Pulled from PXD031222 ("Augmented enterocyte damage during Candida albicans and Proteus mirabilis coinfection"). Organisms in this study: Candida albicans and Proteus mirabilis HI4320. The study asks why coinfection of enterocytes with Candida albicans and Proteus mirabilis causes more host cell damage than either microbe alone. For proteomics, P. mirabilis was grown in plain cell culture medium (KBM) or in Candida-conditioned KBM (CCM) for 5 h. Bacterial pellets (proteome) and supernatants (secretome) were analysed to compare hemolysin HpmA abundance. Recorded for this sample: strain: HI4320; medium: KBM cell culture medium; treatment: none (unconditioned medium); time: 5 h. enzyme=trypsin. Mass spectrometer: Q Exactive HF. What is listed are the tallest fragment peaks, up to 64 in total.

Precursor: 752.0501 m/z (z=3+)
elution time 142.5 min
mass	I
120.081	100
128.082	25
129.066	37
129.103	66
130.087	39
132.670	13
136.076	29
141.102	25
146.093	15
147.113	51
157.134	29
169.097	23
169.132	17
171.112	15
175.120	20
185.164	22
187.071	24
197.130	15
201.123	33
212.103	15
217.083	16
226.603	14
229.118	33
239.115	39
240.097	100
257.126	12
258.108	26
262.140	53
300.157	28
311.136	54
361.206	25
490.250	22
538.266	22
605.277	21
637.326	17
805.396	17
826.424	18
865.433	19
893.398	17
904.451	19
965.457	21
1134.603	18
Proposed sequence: QQAIDAVEQHGIVFIDEVDK
Assignment confidence: 0.90
Chemical formula: C99H156N26O34
Precursor mass error: +0.3 ppm
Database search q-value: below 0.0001
Observed mass: 2253.128 Da
Residues whose order the peaks leave open: A3-H10, G11-V13, F14-I15
Assigned peaks: 120.081 [imm F], 129.103 [y1-H2O], 130.087 [y1-NH3], 147.113 [y1], 171.112 [internal-AV], 187.071 [internal-DA], 201.123 [internal-ID-CO], 229.118 [internal-ID], 239.115 [b2-H2O], 240.097 [b2-NH3], 257.126 [b2], 258.108 [internal-EQ], 262.140 [y2], 300.157 [internal-AID], 311.136 [b3-NH3], 361.206 [y3], 490.250 [y4], 538.266 [b5-H2O], 605.277 [y5], 865.433 [y7], 965.457 [b9-H2O], 1134.603 [y10]